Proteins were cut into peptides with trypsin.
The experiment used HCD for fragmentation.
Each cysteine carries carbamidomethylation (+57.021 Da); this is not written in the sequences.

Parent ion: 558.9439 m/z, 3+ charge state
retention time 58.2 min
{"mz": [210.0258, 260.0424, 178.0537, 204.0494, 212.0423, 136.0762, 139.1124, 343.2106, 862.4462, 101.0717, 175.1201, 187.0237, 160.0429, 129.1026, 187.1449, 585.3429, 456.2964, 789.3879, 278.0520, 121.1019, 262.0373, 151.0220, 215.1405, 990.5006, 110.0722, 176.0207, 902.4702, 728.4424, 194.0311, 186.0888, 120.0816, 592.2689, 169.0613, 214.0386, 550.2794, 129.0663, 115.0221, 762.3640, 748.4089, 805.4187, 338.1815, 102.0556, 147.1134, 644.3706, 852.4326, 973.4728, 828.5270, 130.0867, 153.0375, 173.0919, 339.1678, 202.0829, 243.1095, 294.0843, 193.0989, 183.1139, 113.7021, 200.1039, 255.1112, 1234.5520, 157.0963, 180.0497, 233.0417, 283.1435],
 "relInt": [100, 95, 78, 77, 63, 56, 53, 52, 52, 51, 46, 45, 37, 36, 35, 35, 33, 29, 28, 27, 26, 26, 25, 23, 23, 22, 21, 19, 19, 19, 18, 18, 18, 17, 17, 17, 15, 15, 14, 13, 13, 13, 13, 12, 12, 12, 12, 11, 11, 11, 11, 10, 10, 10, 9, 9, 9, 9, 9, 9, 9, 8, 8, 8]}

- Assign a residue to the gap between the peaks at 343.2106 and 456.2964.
  The gap comes to 113.0858. The residue that fits is leucine or isoleucine (L/I), residue mass 113.0841.

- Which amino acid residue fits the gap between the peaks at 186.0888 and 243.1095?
  For a gap of 57.0207, the match is glycine (G), with residue mass 57.0215.

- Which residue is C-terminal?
  Arginine (R)

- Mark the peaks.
  175.1201 -> y1+; 343.2106 -> y3+; 456.2964 -> y4+; 585.3429 -> y5+; 748.4089 -> y6+; 805.4187 -> y7+; 862.4462 -> y8+; 990.5006 -> y9+; 186.0888 -> b2+; 243.1095 -> b3+; 973.4728 -> y9-NH3+; 169.0613 -> b2-NH3+; 101.0717 -> imm(Q); 102.0556 -> imm(E); 136.0762 -> imm(Y)

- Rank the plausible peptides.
  GQGATAAQQGGYEIPAR
Assignment confidence: almost certain

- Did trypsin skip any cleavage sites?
  No site was missed.

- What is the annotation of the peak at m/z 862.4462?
  The peak at m/z 862.4462 is y8+: the last 8 residues (GGYEIPAR), charge 1+.

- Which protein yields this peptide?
  Kinesin light chain 4 (KLC4, Q9NSK0), residues 194 to 210.